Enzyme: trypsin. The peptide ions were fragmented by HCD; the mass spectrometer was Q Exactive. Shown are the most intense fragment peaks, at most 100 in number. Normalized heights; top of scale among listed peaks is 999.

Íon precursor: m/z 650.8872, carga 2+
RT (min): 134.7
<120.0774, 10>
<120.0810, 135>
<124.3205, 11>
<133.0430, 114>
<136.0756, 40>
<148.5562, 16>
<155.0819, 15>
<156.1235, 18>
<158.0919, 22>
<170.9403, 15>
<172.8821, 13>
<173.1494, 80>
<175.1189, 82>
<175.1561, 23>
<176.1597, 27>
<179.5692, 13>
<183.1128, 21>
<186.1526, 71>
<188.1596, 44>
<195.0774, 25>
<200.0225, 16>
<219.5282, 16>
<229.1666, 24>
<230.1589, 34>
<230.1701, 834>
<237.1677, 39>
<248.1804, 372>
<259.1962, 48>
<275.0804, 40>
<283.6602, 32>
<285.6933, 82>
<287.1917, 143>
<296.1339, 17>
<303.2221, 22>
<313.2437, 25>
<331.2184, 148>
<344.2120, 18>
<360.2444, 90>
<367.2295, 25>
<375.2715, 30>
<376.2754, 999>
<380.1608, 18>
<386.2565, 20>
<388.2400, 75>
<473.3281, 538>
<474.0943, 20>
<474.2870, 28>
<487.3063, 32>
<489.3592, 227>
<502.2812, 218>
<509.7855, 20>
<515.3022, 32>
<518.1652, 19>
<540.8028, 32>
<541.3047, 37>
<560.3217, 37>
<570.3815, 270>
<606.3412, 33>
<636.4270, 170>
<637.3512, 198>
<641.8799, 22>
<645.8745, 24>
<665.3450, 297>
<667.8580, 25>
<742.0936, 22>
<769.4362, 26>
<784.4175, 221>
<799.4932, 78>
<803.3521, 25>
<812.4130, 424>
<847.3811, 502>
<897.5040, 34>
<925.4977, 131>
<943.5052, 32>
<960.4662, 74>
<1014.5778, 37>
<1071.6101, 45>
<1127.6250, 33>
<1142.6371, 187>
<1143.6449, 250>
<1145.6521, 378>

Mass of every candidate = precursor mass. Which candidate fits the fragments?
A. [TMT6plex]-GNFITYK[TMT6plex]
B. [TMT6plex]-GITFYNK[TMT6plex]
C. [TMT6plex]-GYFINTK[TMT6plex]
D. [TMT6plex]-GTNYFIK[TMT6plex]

Choice D ([TMT6plex]-GTNYFIK[TMT6plex]). How many b and y ions does each candidate match? 4 for A, 4 for B, 4 for C and 11 for D.

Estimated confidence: near certain, 98%
Fragment annotation:
ion	m/z
imm F	120.0810
imm Y	136.0756
tag ion	230.1701
a1+	259.1962
b1+	287.1917
a2+	360.2444
y1+	376.2754
b2+	388.2400
a3+	474.2870
y2+	489.3592
b3+	502.2812
y3+	636.4270
a4+	637.3512
precursor-H2O++	641.8799
b4+	665.3450
a5+	784.4175
y4+	799.4932
b5+	812.4130
a6+	897.5040
b6+	925.4977
y6+	1014.5778